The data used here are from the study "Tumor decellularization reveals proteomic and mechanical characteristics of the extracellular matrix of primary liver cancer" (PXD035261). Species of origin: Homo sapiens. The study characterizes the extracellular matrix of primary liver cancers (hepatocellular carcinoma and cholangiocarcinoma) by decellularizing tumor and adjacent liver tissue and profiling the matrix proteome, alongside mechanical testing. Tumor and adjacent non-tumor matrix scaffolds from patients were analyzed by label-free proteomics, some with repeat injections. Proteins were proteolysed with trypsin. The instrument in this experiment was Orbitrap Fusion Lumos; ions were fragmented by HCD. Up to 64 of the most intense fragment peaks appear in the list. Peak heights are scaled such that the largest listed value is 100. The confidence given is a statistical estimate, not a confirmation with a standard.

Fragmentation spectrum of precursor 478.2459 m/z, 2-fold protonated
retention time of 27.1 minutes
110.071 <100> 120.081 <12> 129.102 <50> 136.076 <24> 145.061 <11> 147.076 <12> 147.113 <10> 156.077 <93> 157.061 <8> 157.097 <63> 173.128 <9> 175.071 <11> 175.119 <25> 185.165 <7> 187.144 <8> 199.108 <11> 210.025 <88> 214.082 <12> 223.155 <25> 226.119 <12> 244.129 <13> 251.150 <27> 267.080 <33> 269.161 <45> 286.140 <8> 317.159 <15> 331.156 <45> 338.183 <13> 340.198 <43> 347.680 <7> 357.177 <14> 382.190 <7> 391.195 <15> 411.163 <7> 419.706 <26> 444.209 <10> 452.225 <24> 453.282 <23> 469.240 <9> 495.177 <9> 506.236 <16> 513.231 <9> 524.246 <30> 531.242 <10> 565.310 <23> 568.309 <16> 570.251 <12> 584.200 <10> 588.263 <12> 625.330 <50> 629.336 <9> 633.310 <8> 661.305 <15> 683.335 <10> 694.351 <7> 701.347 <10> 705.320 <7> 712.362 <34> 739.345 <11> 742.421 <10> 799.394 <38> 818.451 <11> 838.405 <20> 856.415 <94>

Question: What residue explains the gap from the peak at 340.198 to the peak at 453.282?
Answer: The peaks are 113.084 apart, matching leucine or isoleucine (L/I) with residue mass 113.084.

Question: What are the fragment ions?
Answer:
ion	m/z
imm H	110.071
a2	129.102
internal GS	145.061
internal SS-CO	147.076
y1	156.077
internal SS-H2O	157.061
b2	157.097
internal SS	175.071
b3-H2O	226.119
b3	244.129
y2-H2O	251.150
y2	269.161
internal GDI	286.140
y3	340.198
y7-H2O++	347.680
internal GDIA	357.177
y8-H2O++	391.195
y9-H2O++	419.706
y4	453.282
prec-H2O++	469.240
y5	568.309
y6	625.330
y7-H2O	694.351
y7	712.362
y8	799.394
y9-H2O	838.405
y9	856.415

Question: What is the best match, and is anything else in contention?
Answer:
* VGSSGDIALH	0.99